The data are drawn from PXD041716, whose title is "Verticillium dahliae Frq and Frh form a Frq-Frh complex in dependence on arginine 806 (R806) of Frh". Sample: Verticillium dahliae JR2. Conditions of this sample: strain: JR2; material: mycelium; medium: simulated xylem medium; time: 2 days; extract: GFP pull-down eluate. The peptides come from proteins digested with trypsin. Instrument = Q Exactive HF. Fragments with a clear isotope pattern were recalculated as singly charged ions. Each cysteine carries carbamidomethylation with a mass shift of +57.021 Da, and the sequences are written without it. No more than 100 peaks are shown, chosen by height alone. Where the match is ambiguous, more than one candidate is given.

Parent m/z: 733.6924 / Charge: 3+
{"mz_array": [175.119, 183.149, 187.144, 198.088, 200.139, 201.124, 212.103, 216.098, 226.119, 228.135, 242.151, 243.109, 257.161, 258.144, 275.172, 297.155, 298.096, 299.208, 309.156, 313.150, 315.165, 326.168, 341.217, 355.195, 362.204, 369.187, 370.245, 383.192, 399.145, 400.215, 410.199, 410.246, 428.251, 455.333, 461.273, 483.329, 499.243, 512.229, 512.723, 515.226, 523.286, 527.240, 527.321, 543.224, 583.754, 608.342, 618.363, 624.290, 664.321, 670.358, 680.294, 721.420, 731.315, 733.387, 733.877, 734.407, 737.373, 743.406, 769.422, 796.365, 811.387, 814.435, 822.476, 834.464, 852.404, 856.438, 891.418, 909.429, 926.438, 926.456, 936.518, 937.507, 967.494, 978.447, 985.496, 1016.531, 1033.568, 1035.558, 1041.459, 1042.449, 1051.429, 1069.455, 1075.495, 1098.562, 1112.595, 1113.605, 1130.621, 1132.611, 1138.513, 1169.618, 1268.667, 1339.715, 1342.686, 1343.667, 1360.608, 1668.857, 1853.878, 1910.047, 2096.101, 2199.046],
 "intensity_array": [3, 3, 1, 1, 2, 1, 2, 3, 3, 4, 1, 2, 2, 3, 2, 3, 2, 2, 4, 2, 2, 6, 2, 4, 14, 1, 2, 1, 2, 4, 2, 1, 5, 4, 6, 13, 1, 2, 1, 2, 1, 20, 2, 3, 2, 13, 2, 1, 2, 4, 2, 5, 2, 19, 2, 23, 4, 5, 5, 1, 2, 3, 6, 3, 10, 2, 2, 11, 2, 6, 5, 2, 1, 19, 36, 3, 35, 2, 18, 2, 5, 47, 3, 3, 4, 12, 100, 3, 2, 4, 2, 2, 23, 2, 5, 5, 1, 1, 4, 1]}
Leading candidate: KTCHPLDGCPPNTIFVSQK
Confidence: 99%
Modified residues: only the fixed ones
Intensity explained: 57%
Order not shown by the fragments: K1-H4, Q18-K19
Peaks accounted for: internal-NT-H2O 198.088 | internal-PN 212.103 | internal-NT 216.098 | y(2)-H2O 257.161 | y(2)-NH3 258.144 | y(2) 275.172 | internal-VSQ-H2O 297.155 | internal-CH 298.096 | internal-PPN 309.156 | internal-PNT 313.150 | internal-VSQ 315.165 | internal-PLD 326.168 | y(3) 362.204 | b(6) 2+ 369.187 | internal-PLDG 383.192 | internal-TCH 399.145 | y(4) 461.273 | a(4) 499.243 | internal-PPNTI 523.286 | b(4) 527.240 | internal-PLDGC 543.224 | b(10) 2+ 583.754 | y(5) 608.342 | b(5) 624.290 | internal-PPNTIF 670.358 | b(12)-H2O 2+ 680.294 | y(6) 721.420 | b(13)-NH3 2+ 731.315 | b(6) 737.373 | b(14) 2+ 796.365 | y(7) 822.476 | b(7) 852.404 | b(8)-H2O 891.418 | b(8) 909.429 | y(8) 936.518 | y(9)-NH3 1016.531 | y(9) 1033.568 | a(9) 1041.459 | b(9) 1069.455 | y(10)-H2O 1112.595 | y(10)-NH3 1113.605 | y(10) 1130.621